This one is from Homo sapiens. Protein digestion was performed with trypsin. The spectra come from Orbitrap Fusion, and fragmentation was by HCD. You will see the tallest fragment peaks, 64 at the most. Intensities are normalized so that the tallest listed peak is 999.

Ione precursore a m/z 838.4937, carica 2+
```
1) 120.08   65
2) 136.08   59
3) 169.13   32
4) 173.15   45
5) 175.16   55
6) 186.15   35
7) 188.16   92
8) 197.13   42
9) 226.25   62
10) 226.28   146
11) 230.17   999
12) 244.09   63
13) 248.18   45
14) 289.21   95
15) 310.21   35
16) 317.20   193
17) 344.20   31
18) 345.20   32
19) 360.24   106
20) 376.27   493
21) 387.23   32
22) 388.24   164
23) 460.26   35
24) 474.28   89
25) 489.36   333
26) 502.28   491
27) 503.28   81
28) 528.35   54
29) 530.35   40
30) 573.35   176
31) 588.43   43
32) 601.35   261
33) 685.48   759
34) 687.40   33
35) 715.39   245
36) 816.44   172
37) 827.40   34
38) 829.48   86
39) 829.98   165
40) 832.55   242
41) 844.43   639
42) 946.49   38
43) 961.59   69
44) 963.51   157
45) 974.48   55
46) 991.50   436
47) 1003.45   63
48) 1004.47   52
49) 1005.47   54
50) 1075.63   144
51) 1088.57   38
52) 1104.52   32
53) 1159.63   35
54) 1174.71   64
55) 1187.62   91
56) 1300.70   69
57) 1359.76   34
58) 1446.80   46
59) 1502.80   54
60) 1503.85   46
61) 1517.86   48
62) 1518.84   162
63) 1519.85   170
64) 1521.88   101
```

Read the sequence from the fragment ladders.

The precursor is at m/z 838.4937, its charge is 2+, and its neutral mass is 1674.973 Da.

Series: y; read from: C-terminus; start: water plus a proton (19.018):
y1 376.27: +357.25 = K(+229.16)
y2 489.36: +113.09 = L/I
y3 588.43: +99.07 = V
y4 685.48: +97.05 = P
y5 832.55: +147.07 = F
y6 961.59: +129.04 = E
y7 1075.63: +114.04 = N
y8 1174.71: +99.08 = V
Subtracting the last y ion from MH+: 501.27 = a stretch of undetermined residues

For the b series, read from the N-terminus and start from a proton (1.007):
b1 317.20: +316.19 = S with the terminal +229.16
b2 388.24: +71.04 = A
b3 502.28: +114.04 = N
b4 601.35: +99.07 = V
b5 715.39: +114.04 = N
b6 844.43: +129.04 = E
b7 991.50: +147.07 = F
b9 1187.62: +196.12 = a gap that could be P + V
b10 1300.70: +113.08 = L/I
From the last b ion to the whole peptide (MH+, less water): 357.27 = K(+229.16)

Result: [TMT6plex]-SANVNEFPVLK[TMT6plex], 1674.971 Da (calculated). The ladders do not distinguish L from I.

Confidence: 99%
Ion assignments:
| m/z | ion |
|---|---|
| 376.27 | y1 |
| 489.36 | y2 |
| 588.43 | y3 |
| 685.48 | y4 |
| 832.55 | y5 |
| 961.59 | y6 |
| 1075.63 | y7 |
| 1174.71 | y8 |
| 317.20 | b1 |
| 388.24 | b2 |
| 502.28 | b3 |
| 601.35 | b4 |
| 715.39 | b5 |
| 844.43 | b6 |
| 991.50 | b7 |
| 1187.62 | b9 |
| 1300.70 | b10 |
| 827.40 | b6-17 |
| 974.48 | b7-17 |
| 289.21 | a1 |
| 360.24 | a2 |
| 474.28 | a3 |
| 573.35 | a4 |
| 816.44 | a6 |
| 963.51 | a7 |
| 1159.63 | a9 |
| 829.48 | prec-18(2+) |
| 829.98 | prec-17(2+) |
| 169.13 | internal-PV-28 |
| 197.13 | internal-PV |
| 244.09 | internal-NE |
| 310.21 | internal-PVL |
| 344.20 | internal-FPV |
| 120.08 | Imm-F |
| 230.17 | whole tag |